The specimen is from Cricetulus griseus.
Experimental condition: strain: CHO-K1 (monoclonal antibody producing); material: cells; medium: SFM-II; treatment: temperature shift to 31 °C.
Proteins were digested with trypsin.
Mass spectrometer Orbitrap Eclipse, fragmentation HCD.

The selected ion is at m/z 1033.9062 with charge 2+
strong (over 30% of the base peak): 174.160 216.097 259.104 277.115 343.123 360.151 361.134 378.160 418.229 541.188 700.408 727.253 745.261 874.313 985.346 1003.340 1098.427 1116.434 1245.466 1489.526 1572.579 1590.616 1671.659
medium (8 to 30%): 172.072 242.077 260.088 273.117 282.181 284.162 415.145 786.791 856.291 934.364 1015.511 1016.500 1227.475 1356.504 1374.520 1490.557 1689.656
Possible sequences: {"SGPSDDGEEELEEDTVTNGS": 0.99}
Modified residues: none; Molecular formula: C80H123N21O43; Theoretical neutral mass: 2065.8084 Da; Precursor mass error: -5.1 ppm; Bonds covered: 10 of 19; Observed mass: 2065.798 Da
Assigned peaks:
172.072 int. NG
216.097 int. TN
259.104 y3-H2O
260.088 y3-NH3
273.117 int. TNG
277.115 y3
360.151 y4-H2O
361.134 y4-NH3
378.160 y4
415.145 int. PSDD
541.188 b6-H2O
727.253 b8-H2O
745.261 b8
856.291 b9-H2O
874.313 b9
934.364 y9-NH3
985.346 b10-H2O
1003.340 b10
1098.427 b11-H2O
1116.434 b11
1227.475 b12-H2O
1245.466 b12
1356.504 b13-H2O
1374.520 b13
1489.526 b14
1572.579 b15-H2O
1590.616 b15
1671.659 b16-H2O
1689.656 b16